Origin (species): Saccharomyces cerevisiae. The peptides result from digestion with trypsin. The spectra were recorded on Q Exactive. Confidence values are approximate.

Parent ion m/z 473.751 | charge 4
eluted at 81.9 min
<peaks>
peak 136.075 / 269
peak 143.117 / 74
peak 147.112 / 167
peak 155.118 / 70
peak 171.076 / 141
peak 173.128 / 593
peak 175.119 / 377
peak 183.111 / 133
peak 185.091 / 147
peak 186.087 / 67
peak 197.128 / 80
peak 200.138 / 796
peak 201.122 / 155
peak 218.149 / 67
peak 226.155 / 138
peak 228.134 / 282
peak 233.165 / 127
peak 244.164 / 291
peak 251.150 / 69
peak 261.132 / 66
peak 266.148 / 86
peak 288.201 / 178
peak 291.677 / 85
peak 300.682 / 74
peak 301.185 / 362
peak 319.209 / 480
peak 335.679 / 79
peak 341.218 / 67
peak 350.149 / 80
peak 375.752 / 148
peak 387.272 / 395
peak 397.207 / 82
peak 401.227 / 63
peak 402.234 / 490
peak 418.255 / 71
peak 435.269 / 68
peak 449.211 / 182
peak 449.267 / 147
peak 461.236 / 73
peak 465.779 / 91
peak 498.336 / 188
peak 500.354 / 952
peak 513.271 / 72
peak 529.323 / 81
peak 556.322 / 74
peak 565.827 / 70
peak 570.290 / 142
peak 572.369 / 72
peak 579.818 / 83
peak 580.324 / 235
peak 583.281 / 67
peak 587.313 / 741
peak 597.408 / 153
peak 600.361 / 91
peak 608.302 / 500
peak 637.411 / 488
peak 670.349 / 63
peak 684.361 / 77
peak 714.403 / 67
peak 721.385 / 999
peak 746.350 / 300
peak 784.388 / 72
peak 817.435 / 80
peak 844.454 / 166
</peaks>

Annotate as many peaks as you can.
147.112 -> y1 | 244.164 -> y2 | 301.185 -> y3 | 402.234 -> y4 | 587.313 -> y6 | 401.227 -> b3 | 529.323 -> b4 | 600.361 -> b5 | 300.682 -> b5++ | 449.267 -> b8++ | 579.818 -> b11++ | 226.155 -> y2-H2O | 513.271 -> y5-NH3 | 570.290 -> y6-NH3 | 670.349 -> y7-CH4SO | 784.388 -> y9-CH4SO | 291.677 -> b5-H2O++

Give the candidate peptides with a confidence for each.
RPFKAPSLFGGM[Oxidation]GQTGPK
Conf.: very high
Competing matches: none in contention

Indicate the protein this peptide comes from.
SRP-independent targeting protein 3 (PHO88, P38264), residues 151 to 168.

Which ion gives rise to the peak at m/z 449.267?
Ion: b8++. m/z: 449.267. Corresponds to the first 8 residues (RPFKAPSL), charge 2+.

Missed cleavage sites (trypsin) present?
The count is 1, after K4.

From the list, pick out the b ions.
b3, b4, b5, b8 and b11.